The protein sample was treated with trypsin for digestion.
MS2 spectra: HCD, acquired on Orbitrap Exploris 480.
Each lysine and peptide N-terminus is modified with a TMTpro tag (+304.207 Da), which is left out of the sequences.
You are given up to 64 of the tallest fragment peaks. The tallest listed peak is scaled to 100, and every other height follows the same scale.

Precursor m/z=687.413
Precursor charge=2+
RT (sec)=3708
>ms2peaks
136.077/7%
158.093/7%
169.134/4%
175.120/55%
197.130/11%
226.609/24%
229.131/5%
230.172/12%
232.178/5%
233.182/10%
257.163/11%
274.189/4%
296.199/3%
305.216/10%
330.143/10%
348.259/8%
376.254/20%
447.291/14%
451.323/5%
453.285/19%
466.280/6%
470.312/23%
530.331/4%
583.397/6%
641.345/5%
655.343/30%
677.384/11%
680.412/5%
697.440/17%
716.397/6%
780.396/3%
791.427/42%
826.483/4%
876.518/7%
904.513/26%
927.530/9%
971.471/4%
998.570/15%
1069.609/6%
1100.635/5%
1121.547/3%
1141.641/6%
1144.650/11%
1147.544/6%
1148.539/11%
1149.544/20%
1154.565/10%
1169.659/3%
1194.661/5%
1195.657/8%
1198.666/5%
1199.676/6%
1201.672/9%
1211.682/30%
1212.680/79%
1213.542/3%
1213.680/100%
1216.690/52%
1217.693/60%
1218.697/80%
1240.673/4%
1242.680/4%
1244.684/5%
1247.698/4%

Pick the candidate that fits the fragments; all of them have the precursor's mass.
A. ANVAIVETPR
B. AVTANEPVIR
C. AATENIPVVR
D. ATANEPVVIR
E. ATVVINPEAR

C, that is, AATENIPVVR. Ion matches (b and y): 4 for A, 4 for B, 14 for C, 7 for D and 4 for E.

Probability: 0.99
Labelled peaks: 158.093 = y1-17, 175.120 = y1, 257.163 = y2-17, 274.189 = y2, 296.199 = int PVV, 305.216 = whole tag, 348.259 = a1, 376.254 = b1, 447.291 = b2, 453.285 = y4-17, 470.312 = y4, 530.331 = b3-18, 583.397 = y5, 677.384 = b4, 680.412 = y6-17, 697.440 = y6, 791.427 = b5, 826.483 = y7, 876.518 = a6, 904.513 = b6, 927.530 = y8, 998.570 = y9, 1100.635 = b8